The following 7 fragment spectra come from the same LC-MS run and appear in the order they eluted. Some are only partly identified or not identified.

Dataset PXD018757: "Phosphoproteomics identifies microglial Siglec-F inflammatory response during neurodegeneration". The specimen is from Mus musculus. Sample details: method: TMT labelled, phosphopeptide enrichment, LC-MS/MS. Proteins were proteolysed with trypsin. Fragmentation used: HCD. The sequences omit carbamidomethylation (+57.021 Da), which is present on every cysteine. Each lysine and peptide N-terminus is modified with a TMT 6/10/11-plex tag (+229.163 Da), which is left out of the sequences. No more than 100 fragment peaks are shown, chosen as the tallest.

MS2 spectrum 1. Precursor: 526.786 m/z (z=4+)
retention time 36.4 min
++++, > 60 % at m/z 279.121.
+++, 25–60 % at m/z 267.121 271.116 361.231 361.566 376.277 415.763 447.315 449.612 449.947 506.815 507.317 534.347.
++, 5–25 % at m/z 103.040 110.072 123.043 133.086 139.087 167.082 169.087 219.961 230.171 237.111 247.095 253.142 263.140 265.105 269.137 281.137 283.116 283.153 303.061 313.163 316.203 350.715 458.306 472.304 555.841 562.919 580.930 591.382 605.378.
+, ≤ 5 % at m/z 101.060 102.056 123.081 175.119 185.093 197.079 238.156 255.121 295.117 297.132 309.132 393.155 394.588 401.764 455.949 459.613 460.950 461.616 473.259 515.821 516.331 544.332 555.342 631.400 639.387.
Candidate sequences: {"NEKLS(ph)PVS(ph)PSAK": "99%"}
Molecular formula: C78[13C]12H155N18[15N]3O31P2
Cleavages seen: 7 of 11
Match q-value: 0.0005
Interpreted peaks: 376.277 -> y1 +K | 447.315 -> y2 +A | 534.347 -> y3 +S | 631.400 -> y4 +P | 316.203 -> y4^2+ | 473.259 -> b2 +NE | 415.763 -> b3^2+ +K | 472.304 -> b4^2+ +L | 516.331 -> y3-18 | 350.715 -> y5-98^2+ | 506.815 -> b5-98^2+ | 555.342 -> b6-98^2+ | 102.056 -> imm. E | 230.171 -> tag ion | 507.317 -> b5-98^2+ isotope | 555.841 -> b6-98^2+ isotope

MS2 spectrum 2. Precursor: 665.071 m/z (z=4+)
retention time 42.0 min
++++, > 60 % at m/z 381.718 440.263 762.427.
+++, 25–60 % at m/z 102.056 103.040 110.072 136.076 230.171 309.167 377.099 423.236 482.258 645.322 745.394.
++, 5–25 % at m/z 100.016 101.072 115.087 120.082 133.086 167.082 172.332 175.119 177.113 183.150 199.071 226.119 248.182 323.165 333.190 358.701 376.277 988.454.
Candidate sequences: {"HDYVEDSSEGGLS(ph)PLPPQPPAR": "55%", "HDYVEDS(ph)SEGGLSPLPPQPPAR": "15%", "HDYVEDSS(ph)EGGLSPLPPQPPAR": "15%"}
The doubt is over which residue is modified.
Interpreted peaks for the leading candidate: 175.119 -> y1 +R | 440.263 -> y4 +PPA | 333.190 -> y6^2+ +PQ | 762.427 -> y7 +P | 381.718 -> y7^2+ | 482.258 -> b2 +HD | 645.322 -> b3 +Y | 323.165 -> b3^2+ | 988.454 -> b6 +VED | 423.236 -> y4-17 | 226.119 -> int(PQ) | 101.072 -> imm. Q | 102.056 -> imm. E | 110.072 -> imm. H | 136.076 -> imm. Y | 230.171 -> tag ion

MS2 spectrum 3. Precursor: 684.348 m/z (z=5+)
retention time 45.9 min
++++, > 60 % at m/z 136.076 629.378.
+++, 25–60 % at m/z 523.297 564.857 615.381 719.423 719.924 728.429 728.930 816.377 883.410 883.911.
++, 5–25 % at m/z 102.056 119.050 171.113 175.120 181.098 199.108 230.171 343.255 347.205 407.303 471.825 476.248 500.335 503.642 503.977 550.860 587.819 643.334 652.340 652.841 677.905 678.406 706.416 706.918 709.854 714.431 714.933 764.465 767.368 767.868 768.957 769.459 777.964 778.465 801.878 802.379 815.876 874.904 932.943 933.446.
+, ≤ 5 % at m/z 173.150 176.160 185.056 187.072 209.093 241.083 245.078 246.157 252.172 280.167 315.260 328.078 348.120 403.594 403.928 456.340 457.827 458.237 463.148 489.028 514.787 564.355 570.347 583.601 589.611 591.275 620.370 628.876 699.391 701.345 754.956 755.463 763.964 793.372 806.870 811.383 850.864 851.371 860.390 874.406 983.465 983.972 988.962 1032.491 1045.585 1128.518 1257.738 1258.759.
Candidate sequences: {"LLKEGEEPTVYS(ph)DDEEPKDETAR": "99%"}
Molecular formula: C136[13C]12H237N31[15N]3O55P
Cleavages seen: 21 of 22
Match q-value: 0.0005
Interpreted peaks: 175.120 -> y1 +R | 246.157 -> y2 +A | 347.205 -> y3 +T | 476.248 -> y4 +E | 591.275 -> y5 +D | 1045.585 -> y7 +PK | 523.297 -> y7^2+ | 587.819 -> y8^2+ +E | 652.340 -> y9^2+ +E | 709.854 -> y10^2+ +D | 767.368 -> y11^2+ +D | 850.864 -> y12^2+ +S(ph) | 343.255 -> b1 +L | 456.340 -> b2 +L | 407.303 -> b3^2+ +K | 471.825 -> b4^2+ +E | 500.335 -> b5^2+ +G | 564.857 -> b6^2+ +E | 1257.738 -> b7 +E | 629.378 -> b7^2+ | 677.905 -> b8^2+ +P | 728.429 -> b9^2+ +T | 777.964 -> b10^2+ +V | 458.237 -> y4-18 | 514.787 -> y7-17^2+ | 643.334 -> y9-18^2+ | 701.345 -> y10-17^2+ | 801.878 -> y12-98^2+ | 883.410 -> y13-98^2+ | 932.943 -> y14-98^2+ | 983.465 -> y15-98^2+ | 620.370 -> b7-18^2+ | 719.423 -> b9-18^2+ | 768.957 -> b10-18^2+ | 315.260 -> a1 | 171.113 -> int(PT-28) | 181.098 -> int(PT-18) | 187.072 -> int(EG) | 199.108 -> int(PT) | 245.078 -> int(DE) | 570.347 -> int(PKD) | 699.391 -> int(EPKD) | 102.056 -> imm. E | 136.076 -> imm. Y | 230.171 -> tag ion | 652.841 -> y9^2+ isotope | 678.406 -> b8^2+ isotope | 719.924 -> b9-18^2+ isotope | 728.930 -> b9^2+ isotope | 767.868 -> y11^2+ isotope | 769.459 -> b10-18^2+ isotope | 778.465 -> b10^2+ isotope | 802.379 -> y12-98^2+ isotope | 851.371 -> y12^2+ isotope | 883.911 -> y13-98^2+ isotope | 933.446 -> y14-98^2+ isotope | 983.972 -> y15-98^2+ isotope

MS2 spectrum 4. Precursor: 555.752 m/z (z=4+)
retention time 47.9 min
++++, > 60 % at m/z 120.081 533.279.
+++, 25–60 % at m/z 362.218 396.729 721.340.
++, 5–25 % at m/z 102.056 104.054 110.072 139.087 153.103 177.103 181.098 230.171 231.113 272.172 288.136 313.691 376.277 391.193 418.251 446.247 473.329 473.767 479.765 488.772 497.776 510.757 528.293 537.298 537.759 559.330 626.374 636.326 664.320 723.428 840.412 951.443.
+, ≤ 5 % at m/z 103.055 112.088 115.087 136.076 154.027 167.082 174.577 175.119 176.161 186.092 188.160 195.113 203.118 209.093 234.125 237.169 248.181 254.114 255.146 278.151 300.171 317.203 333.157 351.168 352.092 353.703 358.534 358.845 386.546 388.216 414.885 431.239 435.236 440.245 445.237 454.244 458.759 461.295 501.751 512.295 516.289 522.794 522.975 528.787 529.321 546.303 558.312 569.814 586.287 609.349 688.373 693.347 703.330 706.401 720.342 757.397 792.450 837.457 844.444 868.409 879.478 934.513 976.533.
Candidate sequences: {"STDMGFT(ph)PPSS(ph)PPTRPR": "98%"}
Molecular formula: C86[13C]4H145N24[15N]O34P2S
Cleavages seen: 13 of 16
Interpreted peaks: 175.119 -> y1 +R | 272.172 -> y2 +P | 529.321 -> y4 +TR | 626.374 -> y5 +P | 313.691 -> y5^2+ | 723.428 -> y6 +P | 362.218 -> y6^2+ | 537.759 -> y9^2+ +PSS(ph) | 358.845 -> y9^3+ | 586.287 -> y10^2+ +P | 391.193 -> y10^3+ | 317.203 -> b1 +S | 418.251 -> b2 +T | 533.279 -> b3 +D | 664.320 -> b4 +M | 721.340 -> b5 +G | 868.409 -> b6 +F | 255.146 -> y2-17 | 512.295 -> y4-17 | 609.349 -> y5-17 | 706.401 -> y6-17 | 353.703 -> y6-17^2+ | 792.450 -> y7-98 | 396.729 -> y7-98^2+ | 879.478 -> y8-98 | 440.245 -> y8-98^2+ | 976.533 -> y9-98 | 488.772 -> y9-98^2+ | 537.298 -> y10-98^2+ | 703.330 -> b5-18 | 951.443 -> b7-98 | 636.326 -> a4 | 693.347 -> a5 | 840.412 -> a6 | 195.113 -> int(PP) | 352.092 -> int(PSS(ph)) | 104.054 -> imm. M | 112.088 -> imm. R-17 | 120.081 -> imm. F | 230.171 -> tag ion

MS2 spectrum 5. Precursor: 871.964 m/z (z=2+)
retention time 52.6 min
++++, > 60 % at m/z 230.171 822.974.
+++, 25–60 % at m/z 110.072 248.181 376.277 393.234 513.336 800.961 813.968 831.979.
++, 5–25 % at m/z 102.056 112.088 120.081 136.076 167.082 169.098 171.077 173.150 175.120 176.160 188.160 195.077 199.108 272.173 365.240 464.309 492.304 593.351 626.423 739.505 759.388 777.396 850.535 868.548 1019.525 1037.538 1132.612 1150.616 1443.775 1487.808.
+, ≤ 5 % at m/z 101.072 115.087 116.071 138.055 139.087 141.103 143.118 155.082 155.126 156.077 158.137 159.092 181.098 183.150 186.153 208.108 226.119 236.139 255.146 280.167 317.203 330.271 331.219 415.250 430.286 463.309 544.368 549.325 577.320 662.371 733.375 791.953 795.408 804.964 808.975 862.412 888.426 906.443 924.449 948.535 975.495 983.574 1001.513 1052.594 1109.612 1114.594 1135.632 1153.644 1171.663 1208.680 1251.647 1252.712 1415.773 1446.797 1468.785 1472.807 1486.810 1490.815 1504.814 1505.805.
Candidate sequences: {"YVTS(ph)DELLHK": "98%"}
Molecular formula: C70[13C]8H126N15[15N]2O25P
Cleavages seen: 9 of 9
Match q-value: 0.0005
Interpreted peaks: 376.277 -> y1 +K | 513.336 -> y2 +H | 626.423 -> y3 +L | 739.505 -> y4 +L | 868.548 -> y5 +E | 983.574 -> y6 +D | 393.234 -> b1 +Y | 492.304 -> b2 +V | 593.351 -> b3 +T | 850.535 -> y5-18 | 1052.594 -> y7-98 | 1153.644 -> y8-98 | 1252.712 -> y9-98 | 662.371 -> b4-98 | 777.396 -> b5-98 | 906.443 -> b6-98 | 1019.525 -> b7-98 | 1132.612 -> b8-98 | 365.240 -> a1 | 464.309 -> a2 | 822.974 -> parent-98^2+ | 102.056 -> imm. E | 110.072 -> imm. H | 136.076 -> imm. Y | 230.171 -> tag ion

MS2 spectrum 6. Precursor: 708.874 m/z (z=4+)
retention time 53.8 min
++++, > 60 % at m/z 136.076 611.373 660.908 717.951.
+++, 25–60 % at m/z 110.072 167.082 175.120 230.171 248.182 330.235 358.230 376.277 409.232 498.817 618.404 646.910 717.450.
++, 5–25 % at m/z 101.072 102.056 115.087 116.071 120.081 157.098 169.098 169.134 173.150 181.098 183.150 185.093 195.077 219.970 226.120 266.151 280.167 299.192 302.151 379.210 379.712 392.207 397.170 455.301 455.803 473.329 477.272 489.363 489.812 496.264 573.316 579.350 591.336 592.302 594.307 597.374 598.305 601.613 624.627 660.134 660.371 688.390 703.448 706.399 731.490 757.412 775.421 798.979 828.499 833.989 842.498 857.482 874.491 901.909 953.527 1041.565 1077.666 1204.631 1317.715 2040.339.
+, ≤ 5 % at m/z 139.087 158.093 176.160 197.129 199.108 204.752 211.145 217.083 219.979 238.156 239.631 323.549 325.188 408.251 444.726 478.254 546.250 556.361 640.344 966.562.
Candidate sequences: {"QPPKSPQVLY(ph)SPVS(ph)PLSPHR": "50%", "QPPKSPQVLYS(ph)PVS(ph)PLSPHR": "30%", "QPPKSPQVLY(ph)SPVSPLS(ph)PHR": "15%"}
The doubt is over which residue is modified.
Interpreted peaks for the leading candidate: 175.120 -> y1 +R | 409.232 -> y3 +PH | 496.264 -> y4 +S | 706.399 -> y6 +PL | 358.230 -> b1 +Q | 455.301 -> b4^2+ +PPK | 498.817 -> b5^2+ +S | 611.373 -> b7^2+ +PQ | 660.908 -> b8^2+ +V | 717.450 -> b9^2+ +L | 158.093 -> y1-17 | 392.207 -> y3-17 | 478.254 -> y4-18 | 239.631 -> y4-18^2+ | 591.336 -> y5-18 | 688.390 -> y6-18 | 775.421 -> y7-98 | 874.491 -> y8-98 | 489.812 -> b5-18^2+ | 330.235 -> a1 | 157.098 -> int(SP-28) | 167.082 -> int(SP-18) | 169.134 -> int(PV-28) | 183.150 -> int(PL-28) | 185.093 -> int(SP) | 197.129 -> int(PV) | 211.145 -> int(PL) | 226.120 -> int(PQ) | 325.188 -> int(PQV) | 101.072 -> imm. Q | 110.072 -> imm. H | 136.076 -> imm. Y | 230.171 -> tag ion | 717.951 -> b9^2+ isotope

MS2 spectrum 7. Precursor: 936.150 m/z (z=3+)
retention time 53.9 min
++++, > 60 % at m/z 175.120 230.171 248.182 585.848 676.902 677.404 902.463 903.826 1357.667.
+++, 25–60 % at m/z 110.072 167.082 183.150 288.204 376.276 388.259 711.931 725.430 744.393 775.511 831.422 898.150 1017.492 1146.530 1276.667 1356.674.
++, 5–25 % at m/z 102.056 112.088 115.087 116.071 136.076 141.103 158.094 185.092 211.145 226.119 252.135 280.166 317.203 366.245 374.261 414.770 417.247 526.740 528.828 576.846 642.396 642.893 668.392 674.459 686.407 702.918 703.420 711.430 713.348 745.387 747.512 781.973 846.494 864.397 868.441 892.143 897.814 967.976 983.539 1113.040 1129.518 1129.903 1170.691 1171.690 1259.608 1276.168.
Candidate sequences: {"SKTPPSNLS(ph)PIEDASPTEELR": "99%"}
Molecular formula: C112[13C]8H199N28[15N]2O44P
Cleavages seen: 16 of 20
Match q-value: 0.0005
Interpreted peaks: 175.120 -> y1 +R | 288.204 -> y2 +L | 417.247 -> y3 +E | 744.393 -> y6 +PTE | 831.422 -> y7 +S | 902.463 -> y8 +A | 1017.492 -> y9 +D | 1146.530 -> y10 +E | 1259.608 -> y11 +I | 1356.674 -> y12 +P | 317.203 -> b1 +S | 674.459 -> b2 +K | 775.511 -> b3 +T | 388.259 -> b3^2+ | 528.828 -> b6^2+ +PPS | 1170.691 -> b7 +N | 585.848 -> b7^2+ | 642.396 -> b8^2+ +L | 158.094 -> y1-17 | 713.348 -> y13-98^2+ | 576.846 -> b7-18^2+ | 676.902 -> b9-98^2+ | 725.430 -> b10-98^2+ | 781.973 -> b11-98^2+ | 846.494 -> b12-98^2+ | 747.512 -> a3 | 167.082 -> int(PS-18) | 183.150 -> int(PI-28) | 185.092 -> int(PS) | 211.145 -> int(PI) | 102.056 -> imm. E | 112.088 -> imm. R-17 | 230.171 -> tag ion | 642.893 -> b8^2+ isotope | 677.404 -> b9-98^2+ isotope | 1171.690 -> b7 isotope | 1357.667 -> y12 isotope